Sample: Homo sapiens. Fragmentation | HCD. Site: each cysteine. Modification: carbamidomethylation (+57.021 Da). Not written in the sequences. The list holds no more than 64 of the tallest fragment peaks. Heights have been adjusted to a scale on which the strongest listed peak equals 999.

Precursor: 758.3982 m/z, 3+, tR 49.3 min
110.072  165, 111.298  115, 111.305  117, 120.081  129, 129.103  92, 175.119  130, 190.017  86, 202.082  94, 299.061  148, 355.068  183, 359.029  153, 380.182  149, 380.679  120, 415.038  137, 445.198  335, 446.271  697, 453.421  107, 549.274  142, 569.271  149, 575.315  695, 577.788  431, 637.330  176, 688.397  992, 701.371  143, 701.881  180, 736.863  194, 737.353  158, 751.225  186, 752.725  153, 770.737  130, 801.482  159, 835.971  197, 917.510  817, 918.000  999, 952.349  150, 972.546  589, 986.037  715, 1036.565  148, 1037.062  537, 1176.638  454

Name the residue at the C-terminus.
Arginine, written R.

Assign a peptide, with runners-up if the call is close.
SNTHYRIPQGFGNLLEGLTR, high

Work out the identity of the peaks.
imm. H	110.072
imm. F	120.081
y1	175.119
b2	202.082
b6 2+	380.182
y4	446.271
b9 2+	549.274
b10-NH3 2+	569.271
y5	575.315
b10 2+	577.788
y6	688.397
y13 2+	701.371
b13 2+	736.863
prec-NH3 3+	752.725
y7	801.482
y15 2+	835.971
y16 2+	917.510
y9	972.546
y17 2+	986.037
y18 2+	1036.565
y11	1176.638

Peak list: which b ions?
b2, b6, b9, b10 and b13.